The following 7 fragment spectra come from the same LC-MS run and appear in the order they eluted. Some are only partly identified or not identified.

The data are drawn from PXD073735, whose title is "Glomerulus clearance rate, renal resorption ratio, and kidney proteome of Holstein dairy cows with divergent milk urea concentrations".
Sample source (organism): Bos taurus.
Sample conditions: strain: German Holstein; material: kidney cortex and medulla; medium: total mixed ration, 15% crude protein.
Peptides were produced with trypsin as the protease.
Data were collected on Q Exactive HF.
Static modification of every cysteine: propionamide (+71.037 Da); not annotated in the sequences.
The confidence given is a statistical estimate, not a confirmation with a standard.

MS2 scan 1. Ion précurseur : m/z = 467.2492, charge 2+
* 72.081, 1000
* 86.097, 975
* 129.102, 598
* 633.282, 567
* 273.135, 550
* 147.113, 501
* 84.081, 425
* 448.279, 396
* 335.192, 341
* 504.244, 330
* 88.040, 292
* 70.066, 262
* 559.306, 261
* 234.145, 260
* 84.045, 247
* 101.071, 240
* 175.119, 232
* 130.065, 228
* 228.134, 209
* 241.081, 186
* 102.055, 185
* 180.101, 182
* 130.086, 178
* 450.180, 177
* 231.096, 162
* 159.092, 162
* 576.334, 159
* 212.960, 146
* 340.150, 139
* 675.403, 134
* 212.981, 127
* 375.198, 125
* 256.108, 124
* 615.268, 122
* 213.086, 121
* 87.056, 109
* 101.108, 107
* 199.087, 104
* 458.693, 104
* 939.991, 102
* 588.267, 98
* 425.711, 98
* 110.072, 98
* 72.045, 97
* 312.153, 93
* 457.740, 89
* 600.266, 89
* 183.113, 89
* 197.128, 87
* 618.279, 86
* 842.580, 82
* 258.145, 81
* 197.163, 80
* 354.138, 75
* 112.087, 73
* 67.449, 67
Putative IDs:
1. EEVQLTSK [0.98]
Mods: none; Formula: C39H68N10O16; Calculated monoisotopic mass: 932.4815 Da; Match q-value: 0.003; Source protein: Stalled ribosome sensor GCN1 (GCN1, A0A3Q1N191)
Fragment annotation:
| m/z | ion |
|---|---|
| 72.081 | imm V |
| 86.097 | imm L/I |
| 129.102 | y1-H2O |
| 147.113 | y1 |
| 84.081 | imm K-NH3 |
| 448.279 | y4 |
| 335.192 | y3 |
| 559.306 | y5-NH3 |
| 234.145 | y2 |
| 84.045 | imm E-H2O |
| 101.071 | imm Q |
| 241.081 | b2-H2O |
| 102.055 | a1 |
| 130.086 | y1-NH3 |
| 231.096 | a2 |
| 576.334 | y5 |
| 340.150 | b3-H2O |
| 675.403 | y6 |
| 101.108 | imm K |

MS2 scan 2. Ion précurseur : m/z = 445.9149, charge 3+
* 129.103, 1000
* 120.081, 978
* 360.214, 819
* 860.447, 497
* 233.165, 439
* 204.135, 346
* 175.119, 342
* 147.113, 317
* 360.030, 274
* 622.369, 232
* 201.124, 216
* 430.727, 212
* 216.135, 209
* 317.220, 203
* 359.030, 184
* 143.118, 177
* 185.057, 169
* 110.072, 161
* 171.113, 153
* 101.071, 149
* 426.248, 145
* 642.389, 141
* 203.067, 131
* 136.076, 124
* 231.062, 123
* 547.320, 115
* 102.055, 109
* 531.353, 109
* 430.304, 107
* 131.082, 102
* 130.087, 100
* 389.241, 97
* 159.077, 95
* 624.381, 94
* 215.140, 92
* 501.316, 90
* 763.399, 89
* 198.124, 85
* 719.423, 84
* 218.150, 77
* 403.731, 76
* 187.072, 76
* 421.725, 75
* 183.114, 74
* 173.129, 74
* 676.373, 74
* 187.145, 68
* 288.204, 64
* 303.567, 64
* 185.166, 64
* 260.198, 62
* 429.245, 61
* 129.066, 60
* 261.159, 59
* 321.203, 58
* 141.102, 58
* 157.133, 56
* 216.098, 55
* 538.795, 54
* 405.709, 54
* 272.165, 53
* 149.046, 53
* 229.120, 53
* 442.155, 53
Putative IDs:
1. FISKPSEGTTLR [0.90]
Mods: none; Formula: C59H98N16O19; Calculated monoisotopic mass: 1334.7194 Da; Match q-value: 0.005; Source protein: Double-strand break repair protein (MRE11, A0AAA9TNG2)
Fragment annotation:
| m/z | ion |
|---|---|
| 120.081 | imm F |
| 860.447 | y8 |
| 233.165 | a2 |
| 175.119 | y1 |
| 430.727 | y8++ |
| 547.320 | y5 |
| 102.055 | imm E |
| 763.399 | y7 |
| 421.725 | y8-H2O++ |
| 676.373 | y6 |
| 288.204 | y2 |
| 261.159 | b2 |

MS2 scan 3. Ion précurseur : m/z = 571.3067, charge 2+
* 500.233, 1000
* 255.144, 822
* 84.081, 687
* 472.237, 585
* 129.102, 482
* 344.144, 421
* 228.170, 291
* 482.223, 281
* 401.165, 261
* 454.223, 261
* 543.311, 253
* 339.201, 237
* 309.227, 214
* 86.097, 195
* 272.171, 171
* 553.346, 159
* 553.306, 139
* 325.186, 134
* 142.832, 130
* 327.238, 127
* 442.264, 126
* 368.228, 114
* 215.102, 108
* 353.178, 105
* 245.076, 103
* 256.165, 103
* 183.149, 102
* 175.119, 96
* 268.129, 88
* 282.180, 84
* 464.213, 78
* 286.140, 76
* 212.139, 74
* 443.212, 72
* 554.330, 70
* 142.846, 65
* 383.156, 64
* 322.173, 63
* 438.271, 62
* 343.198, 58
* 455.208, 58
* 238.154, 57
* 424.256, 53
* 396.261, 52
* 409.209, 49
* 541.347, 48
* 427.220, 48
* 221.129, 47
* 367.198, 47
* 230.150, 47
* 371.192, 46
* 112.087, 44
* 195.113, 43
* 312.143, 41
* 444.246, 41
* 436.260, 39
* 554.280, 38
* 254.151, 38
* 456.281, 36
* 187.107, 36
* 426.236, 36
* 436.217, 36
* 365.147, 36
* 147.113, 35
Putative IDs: no reliable match

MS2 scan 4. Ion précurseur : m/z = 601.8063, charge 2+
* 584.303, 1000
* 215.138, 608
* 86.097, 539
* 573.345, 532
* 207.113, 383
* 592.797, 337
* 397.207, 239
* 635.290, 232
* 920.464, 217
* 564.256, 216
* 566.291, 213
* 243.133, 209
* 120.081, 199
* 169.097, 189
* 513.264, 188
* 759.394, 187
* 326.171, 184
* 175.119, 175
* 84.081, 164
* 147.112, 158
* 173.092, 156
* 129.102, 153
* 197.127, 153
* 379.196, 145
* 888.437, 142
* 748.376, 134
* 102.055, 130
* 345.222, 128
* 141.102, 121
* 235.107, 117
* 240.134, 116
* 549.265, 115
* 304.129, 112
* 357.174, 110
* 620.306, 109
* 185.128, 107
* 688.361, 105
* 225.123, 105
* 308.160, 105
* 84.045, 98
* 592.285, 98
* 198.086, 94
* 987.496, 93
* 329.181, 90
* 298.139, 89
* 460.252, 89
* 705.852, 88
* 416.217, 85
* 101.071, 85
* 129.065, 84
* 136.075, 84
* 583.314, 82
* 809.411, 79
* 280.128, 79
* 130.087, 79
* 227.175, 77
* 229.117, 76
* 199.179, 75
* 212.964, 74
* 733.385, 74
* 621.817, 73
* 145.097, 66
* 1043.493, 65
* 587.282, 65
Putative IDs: unknown

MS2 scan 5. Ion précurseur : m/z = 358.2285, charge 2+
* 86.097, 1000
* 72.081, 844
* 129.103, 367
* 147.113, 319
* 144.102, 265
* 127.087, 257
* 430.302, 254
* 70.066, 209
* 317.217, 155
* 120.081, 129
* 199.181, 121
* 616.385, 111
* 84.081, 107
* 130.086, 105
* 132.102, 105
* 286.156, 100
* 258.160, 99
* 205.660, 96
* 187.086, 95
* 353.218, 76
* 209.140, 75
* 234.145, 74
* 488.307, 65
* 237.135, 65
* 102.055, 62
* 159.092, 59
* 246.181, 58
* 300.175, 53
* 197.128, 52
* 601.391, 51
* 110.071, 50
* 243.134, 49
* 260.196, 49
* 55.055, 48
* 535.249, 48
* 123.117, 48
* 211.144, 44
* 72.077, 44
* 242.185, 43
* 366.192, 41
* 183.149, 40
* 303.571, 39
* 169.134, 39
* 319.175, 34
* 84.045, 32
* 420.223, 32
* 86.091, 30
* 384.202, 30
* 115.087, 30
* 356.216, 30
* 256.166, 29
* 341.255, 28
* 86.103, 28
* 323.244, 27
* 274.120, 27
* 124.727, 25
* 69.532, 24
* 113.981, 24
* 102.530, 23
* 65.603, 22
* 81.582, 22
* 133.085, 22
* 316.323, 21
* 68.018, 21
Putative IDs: unidentified

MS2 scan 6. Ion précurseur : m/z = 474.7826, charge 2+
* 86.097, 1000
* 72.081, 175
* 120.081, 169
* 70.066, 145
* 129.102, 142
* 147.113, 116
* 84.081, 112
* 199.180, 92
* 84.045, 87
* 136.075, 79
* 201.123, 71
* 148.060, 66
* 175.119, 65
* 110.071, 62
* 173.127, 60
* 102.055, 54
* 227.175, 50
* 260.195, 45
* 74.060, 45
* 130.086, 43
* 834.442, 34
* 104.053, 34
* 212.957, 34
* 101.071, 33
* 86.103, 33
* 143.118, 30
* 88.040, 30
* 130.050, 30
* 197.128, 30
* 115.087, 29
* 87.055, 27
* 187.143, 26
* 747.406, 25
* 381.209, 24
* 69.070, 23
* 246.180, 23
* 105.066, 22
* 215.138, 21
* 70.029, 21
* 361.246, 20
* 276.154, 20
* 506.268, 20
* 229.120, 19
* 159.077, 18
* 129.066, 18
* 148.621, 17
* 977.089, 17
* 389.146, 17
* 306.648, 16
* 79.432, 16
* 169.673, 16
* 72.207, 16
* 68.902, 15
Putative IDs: no peptide assigned

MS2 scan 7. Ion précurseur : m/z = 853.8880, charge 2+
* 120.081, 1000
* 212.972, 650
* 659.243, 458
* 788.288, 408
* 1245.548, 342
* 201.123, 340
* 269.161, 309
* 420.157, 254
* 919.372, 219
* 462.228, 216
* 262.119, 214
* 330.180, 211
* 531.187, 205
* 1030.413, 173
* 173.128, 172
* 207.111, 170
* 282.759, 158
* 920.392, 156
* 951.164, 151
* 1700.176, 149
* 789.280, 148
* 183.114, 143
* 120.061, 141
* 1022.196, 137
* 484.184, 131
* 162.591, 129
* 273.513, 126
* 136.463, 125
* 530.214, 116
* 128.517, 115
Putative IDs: unidentified